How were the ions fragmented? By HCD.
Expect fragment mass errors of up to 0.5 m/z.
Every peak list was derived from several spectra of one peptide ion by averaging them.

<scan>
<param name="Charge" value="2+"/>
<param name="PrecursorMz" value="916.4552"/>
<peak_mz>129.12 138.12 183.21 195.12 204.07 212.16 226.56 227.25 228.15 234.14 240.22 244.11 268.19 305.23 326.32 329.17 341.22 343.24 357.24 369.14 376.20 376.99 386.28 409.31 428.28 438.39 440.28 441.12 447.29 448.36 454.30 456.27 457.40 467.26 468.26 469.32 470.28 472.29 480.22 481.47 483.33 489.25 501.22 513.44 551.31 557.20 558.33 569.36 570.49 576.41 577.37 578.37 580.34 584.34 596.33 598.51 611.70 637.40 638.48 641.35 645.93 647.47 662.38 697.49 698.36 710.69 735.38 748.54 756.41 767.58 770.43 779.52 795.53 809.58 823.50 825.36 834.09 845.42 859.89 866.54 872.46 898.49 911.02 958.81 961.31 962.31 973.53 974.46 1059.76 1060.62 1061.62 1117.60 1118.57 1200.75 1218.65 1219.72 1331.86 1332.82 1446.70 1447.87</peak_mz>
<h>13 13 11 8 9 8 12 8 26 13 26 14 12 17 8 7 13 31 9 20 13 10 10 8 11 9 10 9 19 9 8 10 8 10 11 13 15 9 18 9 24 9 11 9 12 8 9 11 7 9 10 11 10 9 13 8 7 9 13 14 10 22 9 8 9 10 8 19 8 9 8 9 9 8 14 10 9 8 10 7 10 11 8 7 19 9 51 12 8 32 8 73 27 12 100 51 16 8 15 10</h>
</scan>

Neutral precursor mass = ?
M = (m/z − 1.00728) × 2 = 1830.896 Da.

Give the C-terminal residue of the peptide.
That is lysine (K).

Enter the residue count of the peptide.
Residue count: 20.

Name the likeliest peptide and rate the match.
GTVQDITGSGPATAEAAASK
Certainty: 0.99

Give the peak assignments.
- 129.12: y1-H2O+
- 234.14: y2+
- 240.22: b3-H2O+
- 305.23: y3+
- 369.14: b4-NH3+
- 376.20: y4+
- 386.28: b4+
- 447.29: y5+
- 483.33: b5-H2O+
- 501.22: b5+
- 558.33: y6-H2O+
- 576.41: y6+
- 596.33: b6-H2O+
- 647.47: y7+
- 697.49: b7-H2O+
- 698.36: b7-NH3+
- 748.54: y8+
- 898.49: b10-H2O+ or y10-H2O+
- 973.53: y11+
- 974.46: y11+ M+1
- 1060.62: y12+
- 1061.62: y12+ M+1
- 1117.60: y13+
- 1118.57: y13+ M+1
- 1218.65: y14+
- 1219.72: y14+ M+1
- 1331.86: y15+
- 1332.82: y15+ M+1
- 1446.70: y16+
- 1447.87: y16+ M+1

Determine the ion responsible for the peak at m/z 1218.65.
m/z 1218.65 corresponds to y14+, i.e. the last 14 residues (TGSGPATAEAAASK), charge 1+.

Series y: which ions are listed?
y2, y3, y4, y5, y6, y7, y8, y11, y12, y13, y14, y15 and y16.

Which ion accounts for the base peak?
The ion observed at m/z 1218.65 is y14+. It represents the last 14 residues (TGSGPATAEAAASK), charge 1+.